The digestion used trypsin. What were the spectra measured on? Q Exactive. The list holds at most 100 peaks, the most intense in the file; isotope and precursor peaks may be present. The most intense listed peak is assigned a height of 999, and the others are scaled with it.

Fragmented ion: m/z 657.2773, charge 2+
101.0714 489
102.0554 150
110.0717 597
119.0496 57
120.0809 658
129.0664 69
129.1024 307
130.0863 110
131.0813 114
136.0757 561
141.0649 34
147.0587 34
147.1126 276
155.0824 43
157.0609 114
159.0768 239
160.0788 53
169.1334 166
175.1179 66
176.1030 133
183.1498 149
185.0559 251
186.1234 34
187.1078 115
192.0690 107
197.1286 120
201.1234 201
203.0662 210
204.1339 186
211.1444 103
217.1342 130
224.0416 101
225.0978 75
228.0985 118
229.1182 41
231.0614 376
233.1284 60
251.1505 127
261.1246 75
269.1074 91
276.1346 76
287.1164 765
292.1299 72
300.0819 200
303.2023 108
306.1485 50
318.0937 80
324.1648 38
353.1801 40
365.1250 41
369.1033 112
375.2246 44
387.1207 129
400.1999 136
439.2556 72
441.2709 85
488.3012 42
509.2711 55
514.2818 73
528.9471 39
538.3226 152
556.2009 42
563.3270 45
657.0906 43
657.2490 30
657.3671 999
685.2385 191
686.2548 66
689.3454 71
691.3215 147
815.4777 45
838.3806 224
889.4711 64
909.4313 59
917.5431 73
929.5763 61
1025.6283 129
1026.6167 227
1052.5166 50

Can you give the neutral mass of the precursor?
1312.540 Da, from (m/z − 1.00728) × 2.

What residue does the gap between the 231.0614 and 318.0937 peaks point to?
Peak-to-peak difference 87.0323; matches serine (S), residue mass 87.0320.

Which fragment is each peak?
287.1164 y2+
400.1999 y3+
691.3215 y6+
838.3806 y7+
909.4313 y8+
231.0614 b2+
318.0937 b3+
269.1074 y2-H2O+
300.0819 b3-H2O+
387.1207 b4-H2O+
203.0662 a2+
276.1346 int. AFG
292.1299 int. GAY
110.0717 imm H
120.0809 imm F
136.0757 imm Y

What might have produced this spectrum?
DDSSAFGAYLHM
Certainty: near certain

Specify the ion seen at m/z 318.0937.
What appears at m/z 318.0937 is b3+, namely the first 3 residues (DDS), charge 1+.